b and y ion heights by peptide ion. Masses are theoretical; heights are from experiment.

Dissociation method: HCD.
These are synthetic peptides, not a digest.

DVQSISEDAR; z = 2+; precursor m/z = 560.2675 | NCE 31
175.119=0.18 = y1;
215.103=0.33 = b2;
246.156=0.47 = y2;
343.161=0.23 = b3;
345.674=0.04 = y6^2+;
361.183=0.11 = y3;
430.193=0.08 = b4;
453.220=0.06 = y8^2+;
490.226=0.15 = y4;
543.277=0.03 = b5;
577.258=1.00 = y5;
630.309=0.10 = b6;
690.342=0.33 = y6;
777.374=0.84 = y7;
905.432=0.33 = y8

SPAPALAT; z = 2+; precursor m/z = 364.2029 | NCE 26
120.066=0.31 = y1;
185.092=1.00 = b2;
191.103=0.05 = y2;
256.129=0.63 = b3;
353.182=0.04 = b4;
424.219=0.30 = b5;
537.303=0.21 = b6;
608.340=0.06 = b7

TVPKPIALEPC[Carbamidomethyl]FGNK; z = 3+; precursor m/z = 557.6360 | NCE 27
131.081=0.01 = y2^2+;
147.113=0.03 = y1;
201.123=0.44 = b2;
313.142=0.01 = y5^2+;
318.177=0.05 = y3;
361.668=0.61 = y6^2+;
465.246=0.08 = y4;
623.318=0.29 = y11^2+;
625.276=0.06 = y5;
687.366=0.07 = y12^2+;
707.445=0.13 = b7;
722.329=1.00 = y6;
735.892=0.93 = y13^2+;
820.529=0.06 = b8;
851.372=0.14 = y7;
949.572=0.08 = b9;
964.456=0.06 = y8;
1035.493=0.09 = y9;
1148.577=0.01 = y10;
1245.630=0.33 = y11

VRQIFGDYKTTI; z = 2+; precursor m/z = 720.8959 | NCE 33
132.102=0.02 = y1;
233.150=0.10 = y2;
256.177=0.04 = b2;
334.197=0.02 = y3;
384.235=0.03 = b3;
408.722=0.02 = b7^2+;
462.292=0.04 = y4;
497.319=0.10 = b4;
554.301=0.02 = b9^2+;
604.825=0.29 = b10^2+;
625.356=0.03 = y5;
644.388=0.11 = b5;
655.349=0.06 = b11^2+;
701.409=0.04 = b6;
797.404=0.01 = y7;
816.436=1.00 = b7;
944.472=0.01 = y8;
979.500=0.38 = b8;
1107.595=0.31 = b9;
1208.642=0.02 = b10

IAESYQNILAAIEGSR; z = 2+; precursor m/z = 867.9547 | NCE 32
175.119=0.07 = y1;
185.128=0.40 = b2;
262.151=0.02 = y2;
314.171=0.15 = b3;
319.172=0.28 = y3;
401.203=0.09 = b4;
408.732=0.01 = y8^2+;
448.215=0.27 = y4;
561.299=0.24 = y5;
564.266=0.04 = b5;
586.325=0.01 = y11^2+;
632.336=0.43 = y6;
667.857=0.01 = y12^2+;
692.325=0.04 = b6;
703.373=0.65 = y7;
711.373=0.01 = y13^2+;
806.368=0.08 = b7;
816.457=1.00 = y8;
919.452=0.06 = b8;
929.541=0.28 = y9;
1032.536=0.01 = b9;
1043.584=0.52 = y10;
1103.573=0.01 = b10;
1171.643=0.38 = y11;
1174.610=0.01 = b11;
1334.706=0.16 = y12;
1421.738=0.17 = y13;
1550.781=0.06 = y14;
1621.818=0.02 = y15

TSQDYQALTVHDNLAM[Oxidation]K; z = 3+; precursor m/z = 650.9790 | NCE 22
147.113=0.02 = y1;
189.087=0.42 = b2;
294.148=0.02 = y2;
317.146=0.03 = b3;
365.185=0.02 = y3;
422.703=0.04 = y7^2+;
432.173=0.12 = b4;
472.237=0.03 = y8^2+;
522.761=0.19 = y9^2+;
579.303=0.14 = y10^2+;
592.312=0.03 = y5;
595.236=0.07 = b5;
614.821=0.26 = y11^2+;
678.851=0.25 = y12^2+;
707.339=0.04 = y6;
723.294=0.03 = b6;
760.382=0.37 = y13^2+;
794.332=0.02 = b7;
817.896=0.91 = y14^2+;
844.398=0.08 = y7;
881.925=1.00 = y15^2+;
907.416=0.02 = b8;
925.441=0.12 = y16^2+;
1044.514=0.02 = y9;
1157.598=0.02 = y10

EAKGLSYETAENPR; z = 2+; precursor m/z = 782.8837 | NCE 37
175.119=0.07 = y1;
201.087=0.02 = b2;
272.172=0.26 = y2;
329.182=0.04 = b3;
386.203=0.34 = b4;
386.215=0.34 = y3;
499.287=0.09 = b5;
515.257=0.07 = y4;
586.294=0.15 = y5;
682.844=0.20 = y12^2+;
687.342=0.37 = y6;
718.362=0.02 = y13^2+;
816.385=0.33 = y7;
979.448=0.46 = y8;
1066.480=1.00 = y9;
1179.553=0.25 = b11;
1179.564=0.25 = y10;
1236.585=0.80 = y11;
1364.680=0.04 = y12

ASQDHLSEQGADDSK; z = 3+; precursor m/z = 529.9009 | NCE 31
147.113=0.17 = y1;
159.076=0.28 = b2;
234.145=0.44 = y2;
349.172=0.13 = y3;
360.662=0.05 = y7^2+;
434.693=0.11 = b8^2+;
464.199=0.23 = y4;
498.723=0.06 = b9^2+;
527.233=0.07 = b10^2+;
535.236=0.16 = y5;
539.221=0.09 = b5;
592.257=1.00 = y6;
593.770=0.10 = y11^2+;
651.284=0.14 = y12^2+;
652.305=0.19 = b6;
715.313=0.22 = y13^2+;
720.316=0.15 = y7;
739.337=0.14 = b7;
758.829=0.45 = y14^2+;
849.358=0.05 = y8;
868.380=0.21 = b8;
936.391=0.12 = y9;
1049.475=0.05 = y10

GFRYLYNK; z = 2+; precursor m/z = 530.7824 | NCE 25
147.113=0.48 = y1;
205.097=0.04 = b2;
261.156=0.46 = y2;
319.176=0.02 = b5^2+;
361.198=0.13 = b3;
424.219=0.19 = y3;
428.737=0.01 = y6^2+;
457.730=0.06 = b7^2+;
502.272=0.02 = y7^2+;
524.262=0.09 = b4;
537.303=0.05 = y4;
637.346=0.62 = b5;
700.366=0.09 = y5;
800.409=1.00 = b6;
856.468=0.02 = y6;
914.452=0.72 = b7

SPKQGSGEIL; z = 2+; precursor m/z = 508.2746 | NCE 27
132.102=0.16 = y1;
185.092=0.02 = b2;
245.186=0.18 = y2;
313.187=0.02 = b3;
321.664=0.01 = b7^2+;
386.185=0.33 = b8^2+;
441.246=0.02 = b4;
442.727=0.20 = b9^2+;
464.759=0.04 = y9^2+;
498.267=0.02 = b5;
585.299=0.02 = b6;
642.321=0.03 = b7;
703.362=0.01 = y7;
771.363=1.00 = b8;
831.457=0.04 = y8;
884.447=0.26 = b9;
928.510=0.01 = y9

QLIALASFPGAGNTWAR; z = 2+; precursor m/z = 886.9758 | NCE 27
175.119=0.02 = y1;
242.150=0.16 = b2;
246.156=0.01 = y2;
355.234=0.15 = b3;
426.271=0.20 = b4;
432.235=0.01 = y3;
465.233=0.02 = y9^2+;
533.283=0.01 = y4;
538.767=0.01 = y10^2+;
539.355=0.07 = b5;
610.392=0.07 = b6;
647.326=0.01 = y5;
674.344=0.01 = y13^2+;
697.424=0.04 = b7;
704.347=0.05 = y6;
775.385=0.02 = y7;
832.406=0.06 = y8;
844.493=0.03 = b8;
929.459=1.00 = y9;
1076.527=0.25 = y10;
1163.559=0.48 = y11;
1234.596=0.45 = y12;
1347.680=0.18 = y13;
1418.718=0.24 = y14;
1531.802=0.07 = y15

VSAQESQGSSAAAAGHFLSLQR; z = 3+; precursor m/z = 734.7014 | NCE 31
175.119=0.21 = y1;
187.108=0.33 = b2;
258.145=0.06 = b3;
303.178=0.09 = y2;
386.203=0.16 = b4;
416.262=0.08 = y3;
450.756=0.13 = y7^2+;
479.267=0.07 = y8^2+;
503.294=0.30 = y4;
514.785=0.08 = y9^2+;
515.246=0.11 = b5;
550.304=0.16 = y10^2+;
585.823=0.18 = y11^2+;
602.278=0.02 = b6;
616.378=0.25 = y5;
621.341=0.15 = y12^2+;
664.857=0.23 = y13^2+;
708.373=0.24 = y14^2+;
730.337=0.04 = b7;
736.884=1.00 = y15^2+;
763.446=0.36 = y6;
800.913=0.28 = y16^2+;
844.429=0.99 = y17^2+;
893.921=0.02 = b19^2+;
908.950=0.77 = y18^2+;
957.526=0.63 = y8;
972.980=0.13 = y19^2+;
1008.498=0.14 = y20^2+;
1028.564=0.48 = y9;
1052.014=0.11 = y21^2+;
1099.601=0.46 = y10;
1170.638=0.34 = y11;
1241.675=0.15 = y12;
1328.707=0.13 = y13;
1415.739=0.03 = y14;
1472.760=0.12 = y15